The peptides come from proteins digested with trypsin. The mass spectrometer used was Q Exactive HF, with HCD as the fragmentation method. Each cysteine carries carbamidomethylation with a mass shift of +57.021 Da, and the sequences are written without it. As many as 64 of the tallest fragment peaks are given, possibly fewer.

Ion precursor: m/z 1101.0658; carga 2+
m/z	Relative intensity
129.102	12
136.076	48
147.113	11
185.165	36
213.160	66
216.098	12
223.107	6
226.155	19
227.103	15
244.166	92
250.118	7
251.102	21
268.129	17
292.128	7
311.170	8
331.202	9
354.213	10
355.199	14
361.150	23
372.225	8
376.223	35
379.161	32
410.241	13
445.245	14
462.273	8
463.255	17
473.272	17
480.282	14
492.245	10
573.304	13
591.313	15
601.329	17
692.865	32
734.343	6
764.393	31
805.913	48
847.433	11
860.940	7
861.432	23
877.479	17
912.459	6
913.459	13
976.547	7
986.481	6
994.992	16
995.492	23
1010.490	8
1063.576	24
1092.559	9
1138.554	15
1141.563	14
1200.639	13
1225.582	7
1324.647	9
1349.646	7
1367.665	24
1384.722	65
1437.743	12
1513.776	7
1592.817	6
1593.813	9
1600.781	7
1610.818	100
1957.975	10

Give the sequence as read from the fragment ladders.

The precursor, m/z 1101.0658 with charge state 2+, has neutral mass 2200.117 Da.

For the y series, read from the C-terminus and start from water plus a proton (19.018):
y1 147.113: +128.095 = K
y2 244.166: +97.053 = P
y3 372.225: +128.059 = Q
y4 473.272: +101.047 = T
y5 601.329: +128.057 = Q
y6 764.393: +163.064 = Y
y7 877.479: +113.086 = L/I
y8 976.547: +99.068 = V
y9 1063.576: +87.029 = S
y10 1200.639: +137.063 = H
y12 1384.722: +184.083 = a gap that may be P + S (this step gives no order)
y13 1513.776: +129.054 = E
y14 1610.818: +97.042 = P
Interval from the last y ion to the full peptide (MH+): 590.31 = an open gap

Reading the b ions from the N-terminus, with a proton (1.007) as the start:
b2 213.160: +212.153 = a gap that may be L/I + V (this step gives no order)
b3 376.223: +163.063 = Y
b4 463.255: +87.032 = S
b5 591.313: +128.058 = Q
b? 1138.554: +547.241 = an open gap
b? 1225.582: +87.028 = S
b? 1324.647: +99.065 = V
b? 1437.743: +113.096 = L/I
b? 1957.975: +520.232 = an open gap
The whole peptide (MH+ - H2O) lies 225.14 above the last b ion, matching a gap that may be K + P (this step gives no order)

From these steps alone: <gap 212.153>YSQPE<gap 184.083>HSVLYQTQPK. I and L are not distinguished.

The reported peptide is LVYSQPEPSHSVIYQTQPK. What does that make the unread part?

The gap of 212.153 is LV, calculated 212.152.
The gap of 184.083 is PS, calculated 184.085.
Total: 2200.116 Da calculated, 2200.117 Da from the precursor.

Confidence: confident, 99%
Assigned peaks: 129.102 y1-H2O | 136.076 imm Y | 147.113 y1 | 185.165 a2 | 213.160 b2 | 216.098 int. SQ | 223.107 int. YS-CO | 226.155 y2-H2O | 227.103 int. PE | 244.166 y2 | 251.102 int. YS | 292.128 int. YQ | 354.213 y3-H2O | 355.199 y3-NH3 | 361.150 int. YSQ-H2O | 372.225 y3 | 376.223 b3 | 379.161 int. YSQ | 445.245 b4-H2O | 463.255 b4 | 473.272 y4 | 573.304 b5-H2O | 591.313 b5 | 601.329 y5 | 692.865 y12++ | 764.393 y6 | 805.913 y14++ | 860.940 y15-H2O++ | 861.432 y15-NH3++ | 877.479 y7 | 913.459 y16++ | 976.547 y8 | 986.481 y17-NH3++ | 994.992 y17++ | 995.492 y17++ M+1 | 1063.576 y9 | 1092.559 precursor-NH3++ | 1138.554 b10 | 1200.639 y10 | 1225.582 b11 | 1324.647 b12 | 1384.722 y12 | 1437.743 b13 | 1513.776 y13 | 1592.817 y14-H2O | 1593.813 y14-H2O M+1 | 1610.818 y14 | 1957.975 b17